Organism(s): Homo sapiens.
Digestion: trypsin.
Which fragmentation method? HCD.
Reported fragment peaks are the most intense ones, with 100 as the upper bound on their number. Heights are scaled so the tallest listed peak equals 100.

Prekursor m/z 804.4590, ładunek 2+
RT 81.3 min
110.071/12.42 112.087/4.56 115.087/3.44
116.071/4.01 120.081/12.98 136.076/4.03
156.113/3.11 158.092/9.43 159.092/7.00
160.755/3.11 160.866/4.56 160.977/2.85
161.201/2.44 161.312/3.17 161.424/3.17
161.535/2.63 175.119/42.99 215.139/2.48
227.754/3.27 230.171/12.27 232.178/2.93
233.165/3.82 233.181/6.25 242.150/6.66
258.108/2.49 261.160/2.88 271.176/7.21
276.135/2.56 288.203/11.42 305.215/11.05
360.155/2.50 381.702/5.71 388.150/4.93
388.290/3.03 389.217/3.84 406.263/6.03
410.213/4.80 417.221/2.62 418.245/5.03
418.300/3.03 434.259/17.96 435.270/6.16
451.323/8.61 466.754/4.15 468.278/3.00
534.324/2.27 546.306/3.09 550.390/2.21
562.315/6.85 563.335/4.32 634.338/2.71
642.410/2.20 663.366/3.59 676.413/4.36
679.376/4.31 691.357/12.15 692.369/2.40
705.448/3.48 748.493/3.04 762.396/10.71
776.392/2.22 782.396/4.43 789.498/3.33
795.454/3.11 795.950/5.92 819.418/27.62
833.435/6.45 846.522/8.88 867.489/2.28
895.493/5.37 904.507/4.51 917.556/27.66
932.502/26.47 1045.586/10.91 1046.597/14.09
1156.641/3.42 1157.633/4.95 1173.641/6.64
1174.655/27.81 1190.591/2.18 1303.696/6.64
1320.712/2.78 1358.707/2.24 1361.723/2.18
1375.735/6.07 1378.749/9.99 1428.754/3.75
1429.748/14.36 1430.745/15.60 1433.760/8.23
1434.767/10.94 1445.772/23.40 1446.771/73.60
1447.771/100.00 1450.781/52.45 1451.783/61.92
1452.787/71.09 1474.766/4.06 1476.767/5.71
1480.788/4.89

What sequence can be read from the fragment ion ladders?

With m/z 804.4590 and charge 2+, the precursor has a neutral mass of 1606.903 Da.

y ions: C-terminus first, starting mass water plus a proton (19.018):
y1 175.119: +156.101 = R
y2 288.203: +113.084 = L/I
y3 435.270: +147.067 = F
y4 563.335: +128.065 = Q
y5 676.413: +113.078 = L/I
y6 789.498: +113.085 = L/I
y7 846.522: +57.024 = G
y8 917.556: +71.034 = A
y9 1046.597: +129.041 = E
y10 1174.655: +128.058 = Q
From the end of the y ladder to the whole peptide (MH+): 433.26 = E with the terminal +304.21

b series, read from the N-terminus, beginning at a proton (1.007):
b1 434.259: +433.252 = E with the terminal +304.21
b2 562.315: +128.056 = Q
b3 691.357: +129.042 = E
b4 762.396: +71.039 = A
b5 819.418: +57.022 = G
b6 932.502: +113.084 = L/I
b7 1045.586: +113.084 = L/I
b8 1173.641: +128.055 = Q
b9 1320.712: +147.071 = F
From the final b ion to the full peptide (MH+, water subtracted): 269.19 = maybe L/I + R; order not shown

The sequence assigned to this spectrum is (tmtpro)-EQEAGLLQFLR, and its computed mass is 1606.900 Da. The ladders do not distinguish L from I.

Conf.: very high
Fragment ions:
  175.12 y1
  288.20 y2
  435.27 y3
  563.34 y4
  676.41 y5
  789.50 y6
  846.52 y7
  917.56 y8
  1046.60 y9
  1174.66 y10
  434.26 b1
  562.32 b2
  691.36 b3
  762.40 b4
  819.42 b5
  932.50 b6
  1045.59 b7
  1173.64 b8
  1320.71 b9
  158.09 y1-NH3
  271.18 y2-NH3
  418.25 y3-NH3
  546.31 y4-NH3
  1156.64 y10-H2O
  1157.63 y10-NH3
  1303.70 b9-NH3
  406.26 a1
  534.32 a2
  663.37 a3
  904.51 a6
  795.45 prec-H2O^2
  795.95 prec-NH3^2
  242.15 AGL internal
  258.11 EAG internal
  389.22 LQF internal
  112.09 imm(R-NH3)
  120.08 imm(F)
  305.22 whole tag